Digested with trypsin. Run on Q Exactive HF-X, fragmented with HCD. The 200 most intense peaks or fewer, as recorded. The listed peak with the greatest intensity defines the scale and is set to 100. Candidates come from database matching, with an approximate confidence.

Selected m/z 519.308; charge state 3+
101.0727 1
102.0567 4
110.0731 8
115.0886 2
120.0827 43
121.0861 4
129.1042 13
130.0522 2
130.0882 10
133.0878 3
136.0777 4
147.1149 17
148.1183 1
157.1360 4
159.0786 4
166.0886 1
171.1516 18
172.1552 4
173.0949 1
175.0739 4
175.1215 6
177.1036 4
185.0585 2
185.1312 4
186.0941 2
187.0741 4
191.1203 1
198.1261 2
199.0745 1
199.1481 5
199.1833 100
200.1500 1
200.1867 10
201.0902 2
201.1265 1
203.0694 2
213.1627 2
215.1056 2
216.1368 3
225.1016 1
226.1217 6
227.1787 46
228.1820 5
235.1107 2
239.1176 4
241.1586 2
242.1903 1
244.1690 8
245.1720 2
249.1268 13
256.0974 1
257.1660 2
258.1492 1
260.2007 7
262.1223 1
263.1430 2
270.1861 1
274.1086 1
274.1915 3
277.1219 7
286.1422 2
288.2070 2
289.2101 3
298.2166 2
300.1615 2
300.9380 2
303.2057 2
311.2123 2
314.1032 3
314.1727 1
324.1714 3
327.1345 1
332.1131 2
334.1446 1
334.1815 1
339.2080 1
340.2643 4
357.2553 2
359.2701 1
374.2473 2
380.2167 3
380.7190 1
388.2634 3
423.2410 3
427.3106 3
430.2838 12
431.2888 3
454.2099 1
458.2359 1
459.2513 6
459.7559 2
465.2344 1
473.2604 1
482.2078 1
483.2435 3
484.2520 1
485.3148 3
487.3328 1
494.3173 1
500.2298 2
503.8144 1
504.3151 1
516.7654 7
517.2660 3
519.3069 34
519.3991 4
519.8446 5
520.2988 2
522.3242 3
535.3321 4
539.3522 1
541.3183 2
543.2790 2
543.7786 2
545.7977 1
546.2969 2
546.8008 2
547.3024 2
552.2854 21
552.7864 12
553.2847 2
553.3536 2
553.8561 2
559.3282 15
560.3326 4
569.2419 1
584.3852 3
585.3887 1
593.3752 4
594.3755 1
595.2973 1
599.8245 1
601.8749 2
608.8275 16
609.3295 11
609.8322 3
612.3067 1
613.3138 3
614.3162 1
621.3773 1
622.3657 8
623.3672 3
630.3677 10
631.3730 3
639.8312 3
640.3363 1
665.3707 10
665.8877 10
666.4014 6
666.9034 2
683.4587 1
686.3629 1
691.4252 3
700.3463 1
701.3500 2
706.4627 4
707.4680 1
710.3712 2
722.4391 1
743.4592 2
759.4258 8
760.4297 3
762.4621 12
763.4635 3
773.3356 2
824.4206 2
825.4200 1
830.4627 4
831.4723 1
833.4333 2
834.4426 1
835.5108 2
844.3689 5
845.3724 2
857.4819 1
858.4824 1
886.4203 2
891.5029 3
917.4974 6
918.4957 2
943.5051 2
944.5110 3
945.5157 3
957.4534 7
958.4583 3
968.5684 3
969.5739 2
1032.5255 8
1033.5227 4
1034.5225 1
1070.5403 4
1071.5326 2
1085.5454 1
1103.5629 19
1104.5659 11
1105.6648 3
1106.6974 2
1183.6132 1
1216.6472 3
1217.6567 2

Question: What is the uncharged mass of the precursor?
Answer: (m/z − 1.00728) × 3 = 1554.902 Da.

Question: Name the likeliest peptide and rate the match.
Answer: IIIIADSAHSFGAIK
How sure: confident
Alternatives: none close

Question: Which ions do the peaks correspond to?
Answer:
ion	m/z
a(2)	199.1833
b(2)	227.1787
Imm-F	120.0827
parent³⁺	519.3069
y(11)²⁺	552.2854
y(11)	1103.5629
y(1)	147.1149
y(12)²⁺	608.8275
y(1)-H2O	129.1042
y(11)²⁺ isotope	552.7864
y(12)²⁺ isotope	609.3295
y(11) isotope	1104.5659
a(2) isotope	200.1867
y(1)-NH3	130.0882
y(13)²⁺	665.3707
y(6)	622.3657
y(7)	759.4258
y(10)	1032.5255
Imm-H	110.0731
y(2)	260.2007
y(10)²⁺	516.7654
y(9)²⁺	459.2513
y(9)	917.4974
b(2) isotope	228.1820
DS-CO internal	175.0739
AD internal	187.0741
y(10) isotope	1033.5227
SA internal	159.0786
IA internal	185.1312
IA-CO internal	157.1360
Imm-F isotope	121.0861
y(8)	830.4627
b(3)	340.2643
y(5)	535.3321
y(10)²⁺ isotope	517.2660
y(7)²⁺	380.2167
y(6) isotope	623.3672
y(12)	1216.6472
y(7) isotope	760.4297
y(12)²⁺ 2nd isotope	609.8322
y(4)	388.2634
y(9) isotope	918.4957
DS internal	203.0694
y(11)-H2O²⁺	543.2790
DS-H2O internal	185.0585
IAD internal	300.1615
y(11)²⁺ 2nd isotope	553.2847
y(12) isotope	1217.6567
y(9)²⁺ isotope	459.7559
IIA internal	298.2166
SF internal	235.1107
y(11)-H2O²⁺ isotope	543.7786
y(8) isotope	831.4723
y(11)-H2O	1085.5454
ADS-H2O internal	256.0974
y(10) 2nd isotope	1034.5225
y(12)-H2O²⁺	599.8245
HS internal	225.1016
y(7)²⁺ isotope	380.7190
ADS internal	274.1086
y(1) isotope	148.1183
y(2)-H2O	242.1903
Probable co-eluting peptide: SKLGVVVVSHVPQIAEGVVR [z=4] - y(1) 175.1215, b(2) 216.1368, y(2) 274.1915, y(4) 430.2838, b(5) 485.3148, y(5) 559.3282, b(6) 584.3852, y(6) 630.3677, b(7) 683.4587, y(9) 968.5684